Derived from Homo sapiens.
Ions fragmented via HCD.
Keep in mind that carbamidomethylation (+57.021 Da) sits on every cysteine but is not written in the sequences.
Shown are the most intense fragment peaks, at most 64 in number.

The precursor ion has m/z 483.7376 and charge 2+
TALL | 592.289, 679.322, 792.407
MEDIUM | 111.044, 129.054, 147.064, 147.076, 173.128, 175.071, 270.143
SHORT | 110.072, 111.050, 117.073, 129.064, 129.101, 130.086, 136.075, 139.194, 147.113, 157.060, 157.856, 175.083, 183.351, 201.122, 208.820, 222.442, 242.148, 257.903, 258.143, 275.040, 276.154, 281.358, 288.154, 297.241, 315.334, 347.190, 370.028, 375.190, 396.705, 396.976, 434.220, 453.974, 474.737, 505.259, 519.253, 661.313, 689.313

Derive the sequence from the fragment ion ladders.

The precursor, m/z 483.7376 with charge state 2+, has neutral mass 965.461 Da.

From a start of water plus a proton (19.018), the y ions read from the C-terminal end:
y1 147.113: +128.095 = K
y2 276.154: +129.041 = E
y3 347.190: +71.036 = A
y4 434.220: +87.030 = S
y5 505.259: +71.039 = A
y6 592.289: +87.030 = S
y7 679.322: +87.033 = S
y8 792.407: +113.085 = L/I
From the last y ion to the intact peptide (MH+): 174.06 = a mass that would fit S + S

b series (read from the N-terminus; start 1.007, a proton):
b2 175.071: +174.064 = a mass that would fit S + S
b3 288.154: +113.083 = L/I
b4 375.190: +87.036 = S

What the steps support is [174.064]LSSASAEK; they leave the rest open. L stands for leucine or isoleucine, which have the same mass.

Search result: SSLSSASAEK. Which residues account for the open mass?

SS weighs 174.064, for the gap of 174.064.
Total: 965.467 Da calculated, 965.461 Da from the precursor.

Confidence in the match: 99%
Interpreted peaks: 129.101 is y1-H2O, 130.086 is y1-NH3, 147.076 is a2, 147.113 is y1, 157.060 is b2-H2O, 173.128 is internal-SL-CO, 175.071 is b2, 201.122 is internal-SL, 258.143 is y2-H2O, 270.143 is b3-H2O, 276.154 is y2, 288.154 is b3, 347.190 is y3, 375.190 is b4, 396.705 is y8^2, 434.220 is y4, 474.737 is parent-H2O^2, 505.259 is y5, 592.289 is y6, 661.313 is y7-H2O, 679.322 is y7, 792.407 is y8